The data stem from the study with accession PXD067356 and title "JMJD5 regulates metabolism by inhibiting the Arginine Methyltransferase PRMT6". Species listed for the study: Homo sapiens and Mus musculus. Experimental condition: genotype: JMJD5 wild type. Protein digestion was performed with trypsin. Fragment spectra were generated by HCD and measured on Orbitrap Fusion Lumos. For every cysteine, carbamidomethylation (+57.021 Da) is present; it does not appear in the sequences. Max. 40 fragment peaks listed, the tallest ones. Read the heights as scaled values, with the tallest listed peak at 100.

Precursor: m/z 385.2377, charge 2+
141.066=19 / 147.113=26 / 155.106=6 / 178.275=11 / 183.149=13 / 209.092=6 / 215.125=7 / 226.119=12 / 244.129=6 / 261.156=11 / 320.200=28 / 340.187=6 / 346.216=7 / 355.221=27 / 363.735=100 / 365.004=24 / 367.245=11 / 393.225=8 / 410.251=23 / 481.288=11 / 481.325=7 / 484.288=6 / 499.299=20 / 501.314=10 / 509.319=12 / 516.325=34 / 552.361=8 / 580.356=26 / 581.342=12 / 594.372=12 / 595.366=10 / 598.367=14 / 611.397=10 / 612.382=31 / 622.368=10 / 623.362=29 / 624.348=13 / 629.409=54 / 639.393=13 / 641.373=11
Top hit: (carb)-LPRVGGK
Probability: 85%
Other candidates: anything else, probability 15%
Modifications: carbamylation on the N-terminus
Elemental formula: C33H60N12O9
Bonds covered: 4 of 6
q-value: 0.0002
Organism: Mus musculus
Observed mass: 768.461 Da
Residues the ladder does not order: L1-P2
Assignments: 147.11 y(1), 261.16 y(3), 516.33 y(5), 410.25 b(3), 509.32 b(4), 623.36 b(6), 244.13 y(3)-NH3, 499.30 y(5)-NH3, 393.23 b(3)-NH3, 481.33 a(4), 595.37 a(6)